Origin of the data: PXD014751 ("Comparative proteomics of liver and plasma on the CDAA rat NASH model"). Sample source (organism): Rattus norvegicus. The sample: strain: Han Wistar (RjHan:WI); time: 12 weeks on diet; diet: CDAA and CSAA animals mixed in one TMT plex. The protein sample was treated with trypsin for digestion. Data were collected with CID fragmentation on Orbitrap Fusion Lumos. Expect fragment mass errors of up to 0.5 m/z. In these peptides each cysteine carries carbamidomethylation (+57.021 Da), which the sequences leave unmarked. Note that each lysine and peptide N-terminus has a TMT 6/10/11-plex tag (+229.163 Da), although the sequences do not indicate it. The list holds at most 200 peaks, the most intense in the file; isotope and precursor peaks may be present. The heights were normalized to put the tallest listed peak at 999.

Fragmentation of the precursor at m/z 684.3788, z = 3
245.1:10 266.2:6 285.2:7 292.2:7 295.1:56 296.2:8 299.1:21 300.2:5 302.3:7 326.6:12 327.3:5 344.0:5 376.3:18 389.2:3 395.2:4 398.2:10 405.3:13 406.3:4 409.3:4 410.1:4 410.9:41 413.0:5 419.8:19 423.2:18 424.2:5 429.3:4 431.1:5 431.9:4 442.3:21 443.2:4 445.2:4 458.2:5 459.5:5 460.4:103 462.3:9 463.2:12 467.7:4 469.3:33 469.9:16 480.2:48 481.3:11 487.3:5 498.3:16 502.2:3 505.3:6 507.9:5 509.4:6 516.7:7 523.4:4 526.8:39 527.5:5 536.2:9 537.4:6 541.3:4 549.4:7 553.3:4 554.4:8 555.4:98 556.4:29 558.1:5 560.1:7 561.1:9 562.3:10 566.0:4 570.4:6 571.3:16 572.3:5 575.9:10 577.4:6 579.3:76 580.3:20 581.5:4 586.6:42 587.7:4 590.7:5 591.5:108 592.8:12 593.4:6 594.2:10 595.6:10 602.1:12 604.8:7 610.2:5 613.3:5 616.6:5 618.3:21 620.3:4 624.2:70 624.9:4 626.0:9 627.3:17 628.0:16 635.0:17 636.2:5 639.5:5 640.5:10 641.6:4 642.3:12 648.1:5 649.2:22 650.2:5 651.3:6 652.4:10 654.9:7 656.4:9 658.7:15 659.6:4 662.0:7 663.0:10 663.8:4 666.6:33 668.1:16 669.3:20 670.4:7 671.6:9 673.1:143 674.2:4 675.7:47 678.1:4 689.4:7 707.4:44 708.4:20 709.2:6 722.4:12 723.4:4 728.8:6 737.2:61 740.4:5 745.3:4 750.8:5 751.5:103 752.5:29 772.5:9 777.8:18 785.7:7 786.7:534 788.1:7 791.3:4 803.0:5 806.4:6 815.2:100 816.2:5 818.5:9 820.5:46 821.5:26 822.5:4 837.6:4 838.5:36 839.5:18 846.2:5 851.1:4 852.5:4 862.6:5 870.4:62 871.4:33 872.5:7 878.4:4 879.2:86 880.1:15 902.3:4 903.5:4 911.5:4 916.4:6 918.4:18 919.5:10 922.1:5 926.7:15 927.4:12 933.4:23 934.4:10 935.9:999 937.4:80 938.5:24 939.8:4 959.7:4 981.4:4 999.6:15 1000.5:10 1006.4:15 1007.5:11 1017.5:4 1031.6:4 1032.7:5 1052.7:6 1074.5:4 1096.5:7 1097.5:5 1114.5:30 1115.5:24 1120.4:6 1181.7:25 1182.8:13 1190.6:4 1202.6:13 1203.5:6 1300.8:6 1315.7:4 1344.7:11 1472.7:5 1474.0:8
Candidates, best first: {"VILPVSVDEYQVGQLY": "fairly high"}
PTMs: only the fixed ones
Elemental formula: C93[13C]4H152N19[15N]O28
Theoretical neutral mass: 2050.1189 Da
Precursor error: -2.1 ppm
Matched intensity: 65%
Protein's organism: Rattus norvegicus
Peak labels: 935.9 b15++; 786.7 b12++; 673.1 b10++; 591.5 b9++; 751.5 b5; 460.4 b7-H2O++; 815.2 b13++; 555.4 b3; 879.2 b14++; 579.3 y5; 870.4 y7; 737.2 b11++; 295.1 y2; 480.2 y4; 820.5 b6-H2O; 707.4 y6; 526.8 b8++; 838.5 b6; 871.4 y7 13C; 1114.5 y9; 556.4 b3 13C; 752.5 b5 13C; 821.5 b6-H2O 13C; 1181.7 b9; 1115.5 y9 13C; 442.3 b2; 580.3 y5 13C; 708.4 y6 13C; 839.5 b6 13C; 1182.8 b9 13C; 481.3 y4 13C; 443.2 b2 13C